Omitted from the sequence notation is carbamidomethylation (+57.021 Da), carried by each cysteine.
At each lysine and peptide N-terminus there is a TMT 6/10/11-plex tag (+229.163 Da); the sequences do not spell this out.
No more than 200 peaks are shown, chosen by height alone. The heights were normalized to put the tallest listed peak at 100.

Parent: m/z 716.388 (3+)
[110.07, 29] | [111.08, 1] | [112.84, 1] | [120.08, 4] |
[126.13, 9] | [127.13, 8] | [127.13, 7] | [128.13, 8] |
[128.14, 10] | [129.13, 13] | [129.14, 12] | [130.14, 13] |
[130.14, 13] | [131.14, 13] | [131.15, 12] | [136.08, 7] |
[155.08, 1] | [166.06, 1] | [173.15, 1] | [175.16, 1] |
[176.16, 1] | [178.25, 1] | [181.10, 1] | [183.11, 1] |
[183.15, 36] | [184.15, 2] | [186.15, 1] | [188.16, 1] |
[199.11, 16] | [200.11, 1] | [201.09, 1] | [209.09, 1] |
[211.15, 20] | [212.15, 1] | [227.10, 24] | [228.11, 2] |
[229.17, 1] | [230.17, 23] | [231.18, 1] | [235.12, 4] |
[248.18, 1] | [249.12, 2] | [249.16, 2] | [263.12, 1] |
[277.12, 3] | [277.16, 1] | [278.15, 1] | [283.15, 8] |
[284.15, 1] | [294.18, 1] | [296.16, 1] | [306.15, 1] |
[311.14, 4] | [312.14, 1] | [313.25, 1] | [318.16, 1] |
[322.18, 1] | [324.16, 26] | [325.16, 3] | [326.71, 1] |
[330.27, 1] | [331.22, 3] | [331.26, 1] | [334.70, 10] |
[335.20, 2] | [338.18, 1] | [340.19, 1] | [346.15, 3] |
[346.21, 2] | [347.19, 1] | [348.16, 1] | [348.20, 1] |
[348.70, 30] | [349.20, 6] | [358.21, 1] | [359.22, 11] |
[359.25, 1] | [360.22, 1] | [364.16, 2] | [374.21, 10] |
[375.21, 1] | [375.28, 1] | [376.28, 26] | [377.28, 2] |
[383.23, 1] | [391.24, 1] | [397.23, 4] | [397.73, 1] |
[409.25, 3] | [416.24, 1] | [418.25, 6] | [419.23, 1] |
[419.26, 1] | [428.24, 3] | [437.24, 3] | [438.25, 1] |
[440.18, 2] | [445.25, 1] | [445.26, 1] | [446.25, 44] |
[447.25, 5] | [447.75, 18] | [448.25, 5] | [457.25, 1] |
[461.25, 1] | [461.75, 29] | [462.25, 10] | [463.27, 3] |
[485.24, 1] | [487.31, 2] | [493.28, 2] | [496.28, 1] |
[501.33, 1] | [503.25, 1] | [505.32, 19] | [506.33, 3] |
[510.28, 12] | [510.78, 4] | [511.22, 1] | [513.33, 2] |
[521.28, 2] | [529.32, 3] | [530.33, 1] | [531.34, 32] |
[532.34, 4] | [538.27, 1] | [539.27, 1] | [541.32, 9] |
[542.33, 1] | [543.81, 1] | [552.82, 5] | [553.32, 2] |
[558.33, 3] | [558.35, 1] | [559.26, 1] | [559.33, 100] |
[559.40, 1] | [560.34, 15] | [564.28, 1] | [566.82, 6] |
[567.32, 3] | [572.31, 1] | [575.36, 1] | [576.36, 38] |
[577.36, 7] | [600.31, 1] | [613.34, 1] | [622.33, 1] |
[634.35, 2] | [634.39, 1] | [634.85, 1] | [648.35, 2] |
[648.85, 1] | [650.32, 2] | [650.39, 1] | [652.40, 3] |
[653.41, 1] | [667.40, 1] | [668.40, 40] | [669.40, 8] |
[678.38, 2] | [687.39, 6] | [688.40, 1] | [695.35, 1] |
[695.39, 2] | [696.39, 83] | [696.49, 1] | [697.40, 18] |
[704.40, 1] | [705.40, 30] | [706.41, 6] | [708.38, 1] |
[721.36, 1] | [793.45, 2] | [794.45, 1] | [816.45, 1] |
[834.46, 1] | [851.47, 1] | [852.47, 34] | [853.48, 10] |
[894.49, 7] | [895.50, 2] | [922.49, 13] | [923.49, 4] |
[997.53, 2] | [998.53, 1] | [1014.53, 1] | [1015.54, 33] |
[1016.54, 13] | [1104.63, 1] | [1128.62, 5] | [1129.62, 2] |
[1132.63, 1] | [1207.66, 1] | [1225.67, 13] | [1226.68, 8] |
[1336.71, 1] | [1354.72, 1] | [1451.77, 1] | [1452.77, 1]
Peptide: ESLHPEPIYFEAEK
Estimated confidence: near certain
Other candidates: none found
Mods: only the fixed ones
Formula: C94[13C]8H153N19[15N]2O29
Monoisotopic mass: 2146.1352 Da
Explained intensity: 91%
Cleavages seen: 13 of 13
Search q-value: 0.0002
Source protein: DNA gyrase subunit B (gyrB, B8FXX0)
Position in protein: 245-258
Identified fragments: 110.07 = imm H; 111.08 = imm H isotope; 120.08 = imm F; 126.13 = tag reporter; 127.13 = tag reporter; 127.13 = tag reporter; 128.13 = tag reporter; 128.14 = tag reporter; 129.13 = tag reporter; 129.14 = tag reporter; 130.14 = tag reporter; 130.14 = tag reporter; 131.14 = tag reporter; 131.15 = tag reporter; 136.08 = imm Y; 183.15 = int(PI-CO); 184.15 = int(PI-CO) isotope; 199.11 = int(PE-CO); 200.11 = int(PE-CO) isotope; 201.09 = int(EA); 209.09 = int(PE-H2O); 211.15 = int(PI); 212.15 = int(PI) isotope; 227.10 = int(PE); 228.11 = int(PE) isotope; 230.17 = cleaved tag; 231.18 = cleaved tag isotope; 235.12 = int(HP); 249.12 = int(FE-CO); 249.16 = int(IY-CO); 277.12 = int(FE); 277.16 = int(IY); 283.15 = int(YF-CO); 284.15 = int(YF-CO) isotope; 306.15 = int(PEP-H2O); 311.14 = int(YF); 312.14 = int(YF) isotope; 322.18 = int(EPI-H2O); 324.16 = int(PEP); 325.16 = int(PEP) isotope; 331.22 = a1; 338.18 = int(SLH); 340.19 = int(EPI); 346.15 = int(HPE-H2O); 348.16 = int(FEA); 348.70 = b4 2+; 349.20 = b4 2+ isotope; 359.22 = b1; 359.25 = y1-NH3; 360.22 = b1 isotope; 364.16 = int(HPE); 374.21 = int(PIY); 375.21 = int(PIY) isotope; 376.28 = y1; 377.28 = y1 isotope; 397.23 = b5 2+; 397.73 = b5 2+ isotope; 418.25 = a2; 419.26 = a2 isotope; 428.24 = b2-H2O; 437.24 = int(PEPI); 438.25 = int(PEPI) isotope; 440.18 = int(YFE); 446.25 = b2; 447.25 = b2 isotope; 461.75 = b6 2+; 462.25 = b6 2+ isotope; 487.31 = y2-H2O; 503.25 = int(EPIY); 505.32 = y2; 506.33 = y2 isotope; 510.28 = b7 2+; 510.78 = b7 2+ isotope; 511.22 = int(YFEA); 521.28 = int(PIYF); 531.34 = a3; 532.34 = a3 isotope; 541.32 = b3-H2O; 542.33 = b3-H2O isotope; 558.35 = y3-H2O; 559.33 = b3; 560.34 = b3 isotope; 566.82 = b8 2+; 567.32 = b8 2+ isotope; 576.36 = y3; 577.36 = y3 isotope; 600.31 = int(PEPIY); 613.34 = y8 2+; 648.35 = b9 2+; 648.85 = b9 2+ isotope; 650.32 = int(PIYFE); 668.40 = a4; 669.40 = a4 isotope; 678.38 = b4-H2O; 687.39 = y4-H2O; 688.40 = y4-H2O isotope; 696.39 = b4; 697.40 = b4 isotope; 705.40 = y4; 706.41 = y4 isotope; 721.36 = int(PIYFEA); 793.45 = b5; 794.45 = b5 isotope; 834.46 = y5-H2O; 851.47 = y12 2+; 852.47 = y5; 853.48 = y5 isotope; 894.49 = a6; 895.50 = a6 isotope; 922.49 = b6; 923.49 = b6 isotope; 997.53 = y6-H2O; 998.53 = y6-H2O isotope; 1015.54 = y6; 1016.54 = y6 isotope; 1104.63 = a8; 1128.62 = y7; 1129.62 = y7 isotope; 1132.63 = b8; 1207.66 = y8-H2O; 1225.67 = y8; 1226.68 = y8 isotope; 1336.71 = y9-H2O; 1354.72 = y9; 1451.77 = y10; 1452.77 = y10 isotope

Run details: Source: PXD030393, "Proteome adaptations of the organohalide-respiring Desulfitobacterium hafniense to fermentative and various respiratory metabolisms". The analysed material came from Desulfitobacterium hafniense DCB-2. Sample conditions: strain: DCB-2; material: cells; extract: OFF-Gel peptide fraction; fraction: 02. enzyme=trypsin. Recorded with HCD fragmentation (instrument: Orbitrap Fusion Lumos).